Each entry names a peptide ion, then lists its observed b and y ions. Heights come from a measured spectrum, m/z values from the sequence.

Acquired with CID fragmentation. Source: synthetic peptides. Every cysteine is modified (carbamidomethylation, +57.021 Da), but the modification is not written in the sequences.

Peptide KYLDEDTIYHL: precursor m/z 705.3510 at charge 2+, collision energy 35
269.161: 210 [y(2)], 292.166: 40 [b(2)], 405.250: 50 [b(3)], 432.224: 150 [y(3)],
433.201: 20 [b(7)²⁺], 503.230: 40 [y(8)²⁺], 520.277: 200 [b(4)], 545.308: 40 [y(4)],
559.772: 10 [y(9)²⁺], 571.274: 10 [b(9)²⁺], 639.804: 999 [b(10)²⁺], 641.304: 60 [y(10)²⁺],
646.356: 190 [y(5)], 649.319: 500 [b(5)], 761.383: 100 [y(6)], 764.346: 160 [b(6)],
865.394: 30 [b(7)], 890.425: 210 [y(7)], 978.478: 220 [b(8)], 1005.452: 230 [y(8)],
1118.536: 280 [y(9)], 1141.541: 629 [b(9)], 1281.600: 340 [y(10)]

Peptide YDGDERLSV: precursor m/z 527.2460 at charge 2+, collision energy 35
205.118: 110 [y(2)], 279.098: 380 [b(2)], 318.202: 20 [y(3)], 336.119: 50 [b(3)],
359.690: 10 [y(6)²⁺], 368.648: 20 [b(6)²⁺], 388.201: 10 [y(7)²⁺], 425.190: 40 [b(7)²⁺],
445.714: 80 [y(8)²⁺], 451.146: 260 [b(4)], 468.707: 380 [b(8)²⁺], 474.303: 110 [y(4)],
580.189: 30 [b(5)], 603.346: 280 [y(5)], 718.373: 100 [y(6)], 736.290: 80 [b(6)],
775.394: 999 [y(7)], 849.374: 220 [b(7)], 890.421: 180 [y(8)], 936.406: 180 [b(8)]

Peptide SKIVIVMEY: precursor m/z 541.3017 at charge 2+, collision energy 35
182.081: 200 [y(1)], 216.134: 80 [b(2)], 311.124: 260 [y(2)], 329.218: 100 [b(3)],
386.243: 10 [b(7)²⁺], 428.287: 769 [b(4)], 442.164: 919 [y(3)], 450.765: 200 [b(8)²⁺],
640.439: 999 [b(6)], 654.317: 470 [y(5)], 753.385: 70 [y(6)], 771.480: 280 [b(7)],
866.469: 70 [y(7)], 900.522: 400 [b(8)]